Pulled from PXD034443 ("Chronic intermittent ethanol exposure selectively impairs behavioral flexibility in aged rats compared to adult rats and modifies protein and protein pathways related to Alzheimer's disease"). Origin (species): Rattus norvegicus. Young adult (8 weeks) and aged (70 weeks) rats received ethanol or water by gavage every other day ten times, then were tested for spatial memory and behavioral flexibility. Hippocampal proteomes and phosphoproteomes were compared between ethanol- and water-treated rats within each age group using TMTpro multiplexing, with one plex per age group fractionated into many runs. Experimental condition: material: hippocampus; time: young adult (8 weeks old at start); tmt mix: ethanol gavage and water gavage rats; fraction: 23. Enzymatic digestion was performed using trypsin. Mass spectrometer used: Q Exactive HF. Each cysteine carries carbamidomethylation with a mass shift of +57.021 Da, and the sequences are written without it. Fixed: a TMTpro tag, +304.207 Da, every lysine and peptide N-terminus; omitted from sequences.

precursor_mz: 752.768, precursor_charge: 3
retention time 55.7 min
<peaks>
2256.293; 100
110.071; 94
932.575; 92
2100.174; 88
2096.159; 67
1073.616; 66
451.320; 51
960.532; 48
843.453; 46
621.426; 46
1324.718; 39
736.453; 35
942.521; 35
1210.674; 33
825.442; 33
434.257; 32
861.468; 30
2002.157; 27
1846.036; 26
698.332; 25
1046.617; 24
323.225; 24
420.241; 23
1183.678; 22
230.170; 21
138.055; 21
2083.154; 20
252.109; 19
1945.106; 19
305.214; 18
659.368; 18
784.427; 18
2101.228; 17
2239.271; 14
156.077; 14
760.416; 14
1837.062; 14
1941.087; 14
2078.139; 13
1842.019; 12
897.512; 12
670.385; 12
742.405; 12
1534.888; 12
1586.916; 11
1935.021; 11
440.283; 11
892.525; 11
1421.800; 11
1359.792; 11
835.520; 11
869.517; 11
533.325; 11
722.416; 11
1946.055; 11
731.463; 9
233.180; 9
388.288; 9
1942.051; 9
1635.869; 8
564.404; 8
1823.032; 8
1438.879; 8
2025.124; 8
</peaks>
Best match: EPQTTVIHNPVDGIK
ID confidence: secure, 99%
Mods: only the fixed ones
Chemical formula: C88[13C]14H168N22[15N]4O30
Theoretical neutral mass: 2255.2771 Da
Cleavages seen: 13 of 14
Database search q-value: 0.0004
Species: Rattus norvegicus
Order taken from the database: P2-Q3
Marked peaks: 110.071 is imm H | 252.109 is internal-HN | 305.214 is tag ion | 434.257 is b1 | 451.320 is y1 | 564.404 is y2 | 621.426 is y3 | 659.368 is b3 | 736.453 is y4 | 742.405 is b4-H2O | 760.416 is b4 | 835.520 is y5 | 843.453 is b5-H2O | 861.468 is b5 | 932.575 is y6 | 942.521 is b6-H2O | 960.532 is b6 | 1046.617 is y7 | 1073.616 is b7 | 1183.678 is y8 | 1210.674 is b8 | 1324.718 is b9 | 1635.869 is b12 | 1823.032 is y14 | 2256.293 is precursor